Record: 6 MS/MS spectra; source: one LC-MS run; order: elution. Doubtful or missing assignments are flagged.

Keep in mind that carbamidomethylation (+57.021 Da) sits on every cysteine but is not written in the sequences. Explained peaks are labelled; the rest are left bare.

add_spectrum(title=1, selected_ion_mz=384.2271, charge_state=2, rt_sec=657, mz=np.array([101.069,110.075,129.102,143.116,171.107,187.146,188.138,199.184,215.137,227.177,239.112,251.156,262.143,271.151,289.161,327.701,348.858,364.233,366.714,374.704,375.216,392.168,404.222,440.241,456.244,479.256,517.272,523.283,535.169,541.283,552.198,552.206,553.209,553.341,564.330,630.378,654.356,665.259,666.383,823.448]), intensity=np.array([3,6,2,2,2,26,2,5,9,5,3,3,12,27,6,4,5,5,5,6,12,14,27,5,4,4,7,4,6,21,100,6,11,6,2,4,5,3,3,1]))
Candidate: unknown

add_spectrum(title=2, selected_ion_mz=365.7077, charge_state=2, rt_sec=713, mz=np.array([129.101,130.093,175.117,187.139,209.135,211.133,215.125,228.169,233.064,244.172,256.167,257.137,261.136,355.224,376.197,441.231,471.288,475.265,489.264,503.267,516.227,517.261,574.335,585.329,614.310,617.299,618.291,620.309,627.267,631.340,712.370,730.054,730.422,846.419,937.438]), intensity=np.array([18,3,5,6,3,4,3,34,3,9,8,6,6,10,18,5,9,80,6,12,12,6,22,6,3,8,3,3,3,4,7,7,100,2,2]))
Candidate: none found

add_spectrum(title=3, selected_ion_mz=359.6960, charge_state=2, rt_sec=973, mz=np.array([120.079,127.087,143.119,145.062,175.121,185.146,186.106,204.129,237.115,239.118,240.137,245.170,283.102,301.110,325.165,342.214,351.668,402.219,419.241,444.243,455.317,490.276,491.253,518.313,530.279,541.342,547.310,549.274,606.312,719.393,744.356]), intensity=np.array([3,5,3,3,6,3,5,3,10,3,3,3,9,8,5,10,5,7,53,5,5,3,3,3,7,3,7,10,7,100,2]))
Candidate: unknown

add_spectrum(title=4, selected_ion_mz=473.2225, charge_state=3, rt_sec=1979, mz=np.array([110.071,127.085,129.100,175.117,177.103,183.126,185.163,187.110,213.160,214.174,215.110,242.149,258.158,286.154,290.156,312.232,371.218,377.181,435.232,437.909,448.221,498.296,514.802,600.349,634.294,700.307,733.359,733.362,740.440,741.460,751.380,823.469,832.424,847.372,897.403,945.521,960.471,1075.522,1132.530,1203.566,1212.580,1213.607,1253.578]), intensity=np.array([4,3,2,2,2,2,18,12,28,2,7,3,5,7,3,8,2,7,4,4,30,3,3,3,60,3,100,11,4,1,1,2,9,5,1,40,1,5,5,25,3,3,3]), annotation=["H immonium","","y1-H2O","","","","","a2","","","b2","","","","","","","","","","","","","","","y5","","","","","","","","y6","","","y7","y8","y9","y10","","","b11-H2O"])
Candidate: DVAGDIFHQQCK (confidence 85%); alternatively anything else (confidence 15%)
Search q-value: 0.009
Order taken from the database: D1-V2, H8-K12

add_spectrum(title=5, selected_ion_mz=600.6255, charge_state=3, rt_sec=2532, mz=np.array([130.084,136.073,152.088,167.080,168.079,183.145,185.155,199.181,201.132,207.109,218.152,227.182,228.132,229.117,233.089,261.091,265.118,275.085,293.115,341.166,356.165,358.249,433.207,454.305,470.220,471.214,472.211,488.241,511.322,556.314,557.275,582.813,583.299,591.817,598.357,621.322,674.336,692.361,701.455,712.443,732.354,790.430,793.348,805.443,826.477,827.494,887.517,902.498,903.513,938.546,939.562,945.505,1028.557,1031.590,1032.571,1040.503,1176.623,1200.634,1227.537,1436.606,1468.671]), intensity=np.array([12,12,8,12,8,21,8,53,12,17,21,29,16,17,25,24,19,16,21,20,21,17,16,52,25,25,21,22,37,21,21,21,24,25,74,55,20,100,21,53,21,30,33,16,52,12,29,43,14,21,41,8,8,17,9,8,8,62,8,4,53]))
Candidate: no confident match

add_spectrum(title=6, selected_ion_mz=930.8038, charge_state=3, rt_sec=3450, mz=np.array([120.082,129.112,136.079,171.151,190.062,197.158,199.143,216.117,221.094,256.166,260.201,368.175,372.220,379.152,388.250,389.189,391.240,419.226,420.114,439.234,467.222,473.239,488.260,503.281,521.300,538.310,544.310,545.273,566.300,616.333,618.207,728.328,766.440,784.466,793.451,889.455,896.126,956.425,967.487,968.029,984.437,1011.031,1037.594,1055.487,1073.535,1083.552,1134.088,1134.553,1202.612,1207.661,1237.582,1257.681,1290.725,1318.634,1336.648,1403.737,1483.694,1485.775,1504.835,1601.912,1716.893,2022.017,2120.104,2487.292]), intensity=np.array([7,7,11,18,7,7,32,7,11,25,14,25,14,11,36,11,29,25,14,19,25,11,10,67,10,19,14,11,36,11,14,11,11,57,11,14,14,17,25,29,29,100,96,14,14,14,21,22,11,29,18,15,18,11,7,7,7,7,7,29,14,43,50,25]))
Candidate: unassigned

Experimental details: Cleaved with trypsin.